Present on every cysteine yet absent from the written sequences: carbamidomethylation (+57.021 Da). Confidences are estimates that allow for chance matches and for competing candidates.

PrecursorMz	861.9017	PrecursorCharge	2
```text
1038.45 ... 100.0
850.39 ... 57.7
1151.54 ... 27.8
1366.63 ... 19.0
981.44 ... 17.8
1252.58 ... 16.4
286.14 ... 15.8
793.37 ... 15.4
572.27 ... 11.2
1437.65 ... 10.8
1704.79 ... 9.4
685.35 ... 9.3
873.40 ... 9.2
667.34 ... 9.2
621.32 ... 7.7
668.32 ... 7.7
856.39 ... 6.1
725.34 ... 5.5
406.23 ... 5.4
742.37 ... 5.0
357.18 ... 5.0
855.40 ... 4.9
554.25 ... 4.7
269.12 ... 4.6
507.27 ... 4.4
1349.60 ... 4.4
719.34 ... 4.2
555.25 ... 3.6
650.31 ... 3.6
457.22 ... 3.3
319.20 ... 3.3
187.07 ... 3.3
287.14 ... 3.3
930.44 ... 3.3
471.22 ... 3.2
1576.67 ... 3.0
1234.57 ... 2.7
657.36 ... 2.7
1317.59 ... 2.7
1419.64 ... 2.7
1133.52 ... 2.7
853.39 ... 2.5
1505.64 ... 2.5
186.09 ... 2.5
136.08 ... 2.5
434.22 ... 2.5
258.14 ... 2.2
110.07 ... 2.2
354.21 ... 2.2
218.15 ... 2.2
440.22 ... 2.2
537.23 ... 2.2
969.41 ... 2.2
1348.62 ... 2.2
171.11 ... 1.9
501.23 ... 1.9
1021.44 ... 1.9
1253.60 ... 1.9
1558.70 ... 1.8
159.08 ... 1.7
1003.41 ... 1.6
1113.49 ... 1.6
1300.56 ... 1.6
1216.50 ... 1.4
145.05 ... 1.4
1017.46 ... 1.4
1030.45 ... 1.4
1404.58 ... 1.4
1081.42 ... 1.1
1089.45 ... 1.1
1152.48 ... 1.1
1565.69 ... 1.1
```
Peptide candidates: {"DAVANTLGMGGDNTSTAK": "very likely", "DAVANTLGMGGDNTSATK": "long shot"}
Another sequence also explains some of the peaks.
Mods: none
Molecular formula: C68H115N21O29S
Theoretical neutral mass: 1721.7890 Da
Share of listed intensity explained: 88%
Backbone bonds with an ion: 15 of 17
Stretches of unproven order: D1-A2, G11-D12
Labelled peaks under the best match: 159.08 is a(2), 171.11 is internal-AV, 186.09 is internal-AN, 187.07 is b(2), 218.15 is y(2), 258.14 is a(3), 286.14 is b(3), 319.20 is y(3), 357.18 is b(4), 406.23 is y(4), 471.22 is b(5), 507.27 is y(5), 554.25 is b(6)-H2O, 555.25 is b(6)-NH3, 572.27 is b(6), 621.32 is y(6), 657.36 is a(7), 667.34 is b(7)-H2O, 668.32 is b(7)-NH3, 685.35 is b(7), 719.34 is y(15)²⁺, 725.34 is b(8)-NH3, 742.37 is b(8), 793.37 is y(8), 850.39 is y(9), 853.39 is parent-NH3²⁺, 855.40 is b(9)-H2O, 856.39 is b(9)-NH3, 873.40 is b(9), 930.44 is b(10), 981.44 is y(10), 1021.44 is y(11)-NH3, 1038.45 is y(11), 1133.52 is y(12)-H2O, 1151.54 is y(12), 1234.57 is y(13)-H2O, 1252.58 is y(13), 1300.56 is b(14)-NH3, 1317.59 is b(14), 1348.62 is y(14)-H2O, 1349.60 is y(14)-NH3, 1366.63 is y(14), 1419.64 is y(15)-H2O, 1437.65 is y(15), 1505.64 is b(16), 1558.70 is b(17)-H2O, 1576.67 is b(17)

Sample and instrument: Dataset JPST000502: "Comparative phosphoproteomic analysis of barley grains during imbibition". Recorded for this sample: organism: Hordeum vulgare; strain: Golden Promise; material: embryo; extract: phosphopeptide enrichment (HAMMOC, titania). Protease for the digest: trypsin. MS used: TripleTOF 5600.